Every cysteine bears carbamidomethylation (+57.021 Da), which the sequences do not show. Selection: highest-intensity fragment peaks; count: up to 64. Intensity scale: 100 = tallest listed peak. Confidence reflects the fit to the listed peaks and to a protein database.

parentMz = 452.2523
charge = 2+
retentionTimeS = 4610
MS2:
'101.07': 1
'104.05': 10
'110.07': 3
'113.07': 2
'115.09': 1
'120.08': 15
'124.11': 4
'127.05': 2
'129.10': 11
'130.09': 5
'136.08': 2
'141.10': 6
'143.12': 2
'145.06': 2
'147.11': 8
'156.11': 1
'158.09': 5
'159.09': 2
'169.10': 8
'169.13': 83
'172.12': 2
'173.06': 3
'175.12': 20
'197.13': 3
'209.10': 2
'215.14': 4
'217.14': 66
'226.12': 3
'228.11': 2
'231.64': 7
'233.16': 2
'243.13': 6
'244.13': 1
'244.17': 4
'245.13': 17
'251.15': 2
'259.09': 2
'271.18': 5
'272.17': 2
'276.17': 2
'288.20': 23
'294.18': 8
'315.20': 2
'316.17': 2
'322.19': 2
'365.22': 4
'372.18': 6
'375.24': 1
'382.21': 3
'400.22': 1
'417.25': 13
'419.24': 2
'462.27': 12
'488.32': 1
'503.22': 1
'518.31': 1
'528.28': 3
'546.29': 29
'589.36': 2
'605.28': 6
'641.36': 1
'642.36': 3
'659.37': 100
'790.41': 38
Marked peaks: 175.12 = y1 +R, 288.20 = y2 +L, 417.25 = y3 +E, 546.29 = y4 +E, 659.37 = y5 +L, 790.41 = y6 +M, 245.13 = b2 +LM, 158.09 = y1-NH3, 271.18 = y2-NH3, 400.22 = y3-NH3, 528.28 = y4-H2O, 641.36 = y5-H2O, 217.14 = a2, 215.14 = int(LE-CO), 243.13 = int(LE), 259.09 = int(EE), 372.18 = int(LEE), 104.05 = Imm-M
Match: LMLEELR
Match confidence: high
PTMs: none
Monoisotopic mass: 902.4895 Da
Precursor error: +0.6 ppm
Source protein: RNA-splicing ligase RtcB homolog (101739631, A0A8R2AGW5)
Neutral mass: 902.490 Da

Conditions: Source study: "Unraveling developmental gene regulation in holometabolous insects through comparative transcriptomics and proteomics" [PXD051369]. Sample organism: Bombyx mori. Sample conditions: material: whole animal; time: egg, freshly laid (white); stage: egg. Digest: trypsin. The spectra come from Orbitrap Exploris 480, and fragmentation was by HCD.